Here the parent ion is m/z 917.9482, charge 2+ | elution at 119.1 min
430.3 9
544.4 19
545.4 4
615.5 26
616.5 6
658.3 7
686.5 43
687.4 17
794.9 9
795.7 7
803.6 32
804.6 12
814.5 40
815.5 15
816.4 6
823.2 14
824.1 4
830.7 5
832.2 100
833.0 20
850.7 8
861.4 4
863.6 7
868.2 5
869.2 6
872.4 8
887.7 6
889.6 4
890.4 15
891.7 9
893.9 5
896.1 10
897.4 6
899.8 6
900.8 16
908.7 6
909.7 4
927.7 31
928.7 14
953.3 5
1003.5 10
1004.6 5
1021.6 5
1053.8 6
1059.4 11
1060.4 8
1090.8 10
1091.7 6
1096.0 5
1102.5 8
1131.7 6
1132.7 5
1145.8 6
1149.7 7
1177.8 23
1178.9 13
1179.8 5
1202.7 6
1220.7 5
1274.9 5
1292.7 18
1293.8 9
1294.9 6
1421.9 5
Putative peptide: TAGPSEDSYLQAANALAR
Certainty: 0.99
Modifications: none | Precursor error: -2.1 ppm | Intensity explained: 67% | Cleavages seen: 12 of 17 | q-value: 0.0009 | Precursor neutral mass: 1833.882 Da | Termini: one end was not made by the enzyme | Order not fixed by the main ion series: T1-A2, P4-S5, A15-R18
Fragment matches: 430.3 is y4; 544.4 is y5; 545.4 is y5 M+1; 615.5 is y6; 616.5 is y6 M+1; 658.3 is b7; 686.5 is y7; 687.4 is y7 M+1; 803.6 is y15(2+); 814.5 is y8; 815.5 is y8 M+1; 832.2 is y16(2+); 890.4 is b9-H2O; 927.7 is y9; 928.7 is y9 M+1; 1003.5 is b10-H2O; 1004.6 is b10-H2O M+1; 1021.6 is b10; 1090.8 is y10; 1091.7 is y10 M+1; 1131.7 is b11-H2O; 1132.7 is b11-H2O M+1; 1149.7 is b11; 1177.8 is y11; 1178.9 is y11 M+1; 1202.7 is b12-H2O; 1220.7 is b12; 1292.7 is y12; 1293.8 is y12 M+1; 1421.9 is y13

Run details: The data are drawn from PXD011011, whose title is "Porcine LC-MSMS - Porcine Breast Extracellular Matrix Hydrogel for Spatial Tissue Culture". Sample species: Sus scrofa domesticus. Enzymatic digestion was performed using trypsin. Measurements were performed with LTQ Orbitrap Elite as the instrument. Fragment tolerance: 0.5 m/z.